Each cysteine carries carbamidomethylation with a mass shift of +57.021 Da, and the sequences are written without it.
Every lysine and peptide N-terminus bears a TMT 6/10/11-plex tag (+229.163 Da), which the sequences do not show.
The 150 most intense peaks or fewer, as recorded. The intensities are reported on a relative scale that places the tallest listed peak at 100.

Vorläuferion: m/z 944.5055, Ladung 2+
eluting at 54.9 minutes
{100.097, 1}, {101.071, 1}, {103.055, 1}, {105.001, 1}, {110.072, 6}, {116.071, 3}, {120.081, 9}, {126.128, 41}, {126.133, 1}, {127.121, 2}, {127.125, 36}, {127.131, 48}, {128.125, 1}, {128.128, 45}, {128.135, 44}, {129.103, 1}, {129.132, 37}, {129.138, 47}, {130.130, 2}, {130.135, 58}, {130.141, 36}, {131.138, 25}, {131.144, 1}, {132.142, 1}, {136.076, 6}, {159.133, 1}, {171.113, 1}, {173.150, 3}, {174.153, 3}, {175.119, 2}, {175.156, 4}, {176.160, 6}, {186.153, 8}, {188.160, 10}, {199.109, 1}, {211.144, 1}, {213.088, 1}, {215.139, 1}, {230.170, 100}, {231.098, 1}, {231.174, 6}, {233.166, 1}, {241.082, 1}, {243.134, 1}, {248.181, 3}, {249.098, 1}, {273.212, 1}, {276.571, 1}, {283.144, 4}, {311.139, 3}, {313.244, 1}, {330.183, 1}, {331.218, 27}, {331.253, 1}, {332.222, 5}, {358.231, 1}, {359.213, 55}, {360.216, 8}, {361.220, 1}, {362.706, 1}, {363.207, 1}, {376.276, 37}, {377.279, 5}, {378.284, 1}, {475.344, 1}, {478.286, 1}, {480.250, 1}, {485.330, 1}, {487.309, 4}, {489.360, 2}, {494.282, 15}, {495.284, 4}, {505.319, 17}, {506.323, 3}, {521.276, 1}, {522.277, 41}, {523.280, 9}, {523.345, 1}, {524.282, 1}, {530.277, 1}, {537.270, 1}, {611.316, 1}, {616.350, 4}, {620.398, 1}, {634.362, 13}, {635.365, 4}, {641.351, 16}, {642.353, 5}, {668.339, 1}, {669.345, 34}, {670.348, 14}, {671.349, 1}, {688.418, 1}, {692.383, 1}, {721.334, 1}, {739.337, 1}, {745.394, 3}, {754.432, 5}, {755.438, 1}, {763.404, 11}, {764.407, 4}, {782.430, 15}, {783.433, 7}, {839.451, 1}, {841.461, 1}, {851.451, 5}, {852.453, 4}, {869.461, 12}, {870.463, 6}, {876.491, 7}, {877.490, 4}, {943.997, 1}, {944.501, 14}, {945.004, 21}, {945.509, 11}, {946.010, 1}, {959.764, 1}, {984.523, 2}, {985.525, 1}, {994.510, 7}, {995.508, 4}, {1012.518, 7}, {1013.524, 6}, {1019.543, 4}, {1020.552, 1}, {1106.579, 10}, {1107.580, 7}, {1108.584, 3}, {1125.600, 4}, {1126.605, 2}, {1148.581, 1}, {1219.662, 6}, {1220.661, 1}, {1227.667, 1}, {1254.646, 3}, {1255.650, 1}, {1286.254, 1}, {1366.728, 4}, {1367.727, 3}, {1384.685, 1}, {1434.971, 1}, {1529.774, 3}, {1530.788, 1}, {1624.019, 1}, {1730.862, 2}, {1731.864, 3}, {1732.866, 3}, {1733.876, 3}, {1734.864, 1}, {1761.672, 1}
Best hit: EYFLSE[Methyl]IEEEK 90%
Precursor mass error: +2.4 ppm
Intensity explained: 91%
Bonds covered: 10 of 10
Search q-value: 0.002
From protein: Kelch-like protein 41 (Klhl41, A2AUC9)
Position in protein: 60-70
Taxon: Mus musculus
Fragment matches: 120.081: imm. F; 126.128: tag reporter; 126.133: tag reporter; 127.121: tag reporter; 127.125: tag reporter; 127.131: tag reporter; 128.125: tag reporter; 128.128: tag reporter; 128.135: tag reporter; 129.132: tag reporter; 129.138: tag reporter; 130.130: tag reporter; 130.135: tag reporter; 130.141: tag reporter; 131.138: tag reporter; 131.144: tag reporter; 132.142: tag reporter isotope; 136.076: imm. Y; 213.088: internal SE[Methyl]-H2O; 215.139: internal IE-CO; 230.170: tag ion; 231.098: internal SE[Methyl]; 231.174: tag ion isotope; 243.134: internal IE; 283.144: internal YF-CO; 311.139: internal YF; 331.218: a1; 332.222: a1 isotope; 359.213: b1; 360.216: b1 isotope; 361.220: b1 2nd isotope; 376.276: y1; 377.279: y1 isotope; 378.284: y1 2nd isotope; 487.309: y2-H2O; 494.282: a2; 495.284: a2 isotope; 505.319: y2; 506.323: y2 isotope; 522.277: b2; 523.280: b2 isotope; 524.282: b2 2nd isotope; 616.350: y3-H2O; 634.362: y3; 635.365: y3 isotope; 641.351: a3; 642.353: a3 isotope; 669.345: b3; 670.348: b3 isotope; 671.349: b3 2nd isotope; 745.394: y4-H2O; 754.432: a4; 755.438: a4 isotope; 763.404: y4; 764.407: y4 isotope; 782.430: b4; 783.433: b4 isotope; 841.461: a5; 851.451: b5-H2O; 852.453: b5-H2O isotope; 869.461: b5; 870.463: b5 isotope; 876.491: y5; 877.490: y5 isotope; 944.501: precursor++; 945.004: precursor++ isotope; 945.509: precursor++ 2nd isotope; 946.010: precursor++ 3rd isotope; 984.523: a6; 985.525: a6 isotope; 994.510: b6-H2O; 995.508: b6-H2O isotope; 1012.518: b6; 1013.524: b6 isotope; 1019.543: y6; 1020.552: y6 isotope; 1106.579: y7; 1107.580: y7 isotope; 1108.584: y7 2nd isotope; 1125.600: b7; 1126.605: b7 isotope; 1219.662: y8; 1220.661: y8 isotope; 1254.646: b8; 1255.650: b8 isotope; 1366.728: y9; 1367.727: y9 isotope

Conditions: In terms of species, the sample is from Mus musculus. The sample: strain: C57BL/6 background; material: tibialis anterior muscle; health: mixed: healthy and Duchenne muscular dystrophy models; time: 80 weeks of age; multiplexed genotypes: wild type, mdx, mdx52 (3 mice each); fraction: IEF fraction 29. The peptides come from proteins digested with trypsin. Spectra from Q Exactive, fragmentation method HCD.